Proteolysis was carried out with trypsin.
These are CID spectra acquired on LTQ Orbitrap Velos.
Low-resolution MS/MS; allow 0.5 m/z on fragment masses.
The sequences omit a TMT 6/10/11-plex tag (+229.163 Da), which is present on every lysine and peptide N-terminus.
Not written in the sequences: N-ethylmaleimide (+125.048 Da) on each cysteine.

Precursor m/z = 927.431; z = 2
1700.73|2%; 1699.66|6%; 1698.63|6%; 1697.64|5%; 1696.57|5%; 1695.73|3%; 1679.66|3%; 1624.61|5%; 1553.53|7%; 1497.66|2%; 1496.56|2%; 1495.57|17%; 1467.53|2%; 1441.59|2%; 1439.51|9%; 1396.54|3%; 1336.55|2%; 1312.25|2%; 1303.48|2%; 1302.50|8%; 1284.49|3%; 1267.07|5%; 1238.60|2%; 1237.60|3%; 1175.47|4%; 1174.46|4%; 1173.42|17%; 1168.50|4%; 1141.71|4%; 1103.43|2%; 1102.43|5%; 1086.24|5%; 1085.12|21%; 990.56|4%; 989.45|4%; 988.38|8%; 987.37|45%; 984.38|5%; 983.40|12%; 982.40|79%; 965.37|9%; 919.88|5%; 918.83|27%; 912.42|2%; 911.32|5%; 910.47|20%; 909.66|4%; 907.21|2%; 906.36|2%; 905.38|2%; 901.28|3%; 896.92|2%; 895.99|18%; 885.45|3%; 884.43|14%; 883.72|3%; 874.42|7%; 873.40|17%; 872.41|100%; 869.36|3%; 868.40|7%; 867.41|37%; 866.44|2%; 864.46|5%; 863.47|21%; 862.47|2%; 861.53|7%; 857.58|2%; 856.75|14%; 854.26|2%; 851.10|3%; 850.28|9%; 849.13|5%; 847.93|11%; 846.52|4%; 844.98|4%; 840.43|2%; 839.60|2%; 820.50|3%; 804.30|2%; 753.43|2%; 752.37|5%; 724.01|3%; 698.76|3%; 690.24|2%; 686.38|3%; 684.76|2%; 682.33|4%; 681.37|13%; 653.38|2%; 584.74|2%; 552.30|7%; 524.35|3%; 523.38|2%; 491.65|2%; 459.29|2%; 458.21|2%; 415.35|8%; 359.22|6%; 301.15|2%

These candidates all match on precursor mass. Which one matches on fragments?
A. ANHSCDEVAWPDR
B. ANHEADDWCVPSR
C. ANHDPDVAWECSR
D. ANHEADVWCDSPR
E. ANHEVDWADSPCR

It is B, ANHEADDWCVPSR.

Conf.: 99%
Fragment annotation:
301.15: b1
359.22: y3
415.35: b2
458.21: y4
524.35: a3
552.30: b3
653.38: a4
681.37: b4
682.33: b4 isotope
686.38: y5
752.37: b5
753.43: b5 isotope
850.28: b6-NH3
851.10: b6-NH3 isotope
867.41: b6
868.40: b6 isotope
872.41: y6
873.40: y6 isotope
965.37: b7-NH3
982.40: b7
983.40: b7 isotope
987.37: y7
988.38: y7 isotope
1102.43: y8
1103.43: y8 isotope
1168.50: b8
1173.42: y9
1174.46: y9 isotope
1284.49: y10-H2O
1302.50: y10
1303.48: y10 isotope
1396.54: b9
1439.51: y11
1495.57: b10
1496.56: b10 isotope
1553.53: y12
1679.66: b12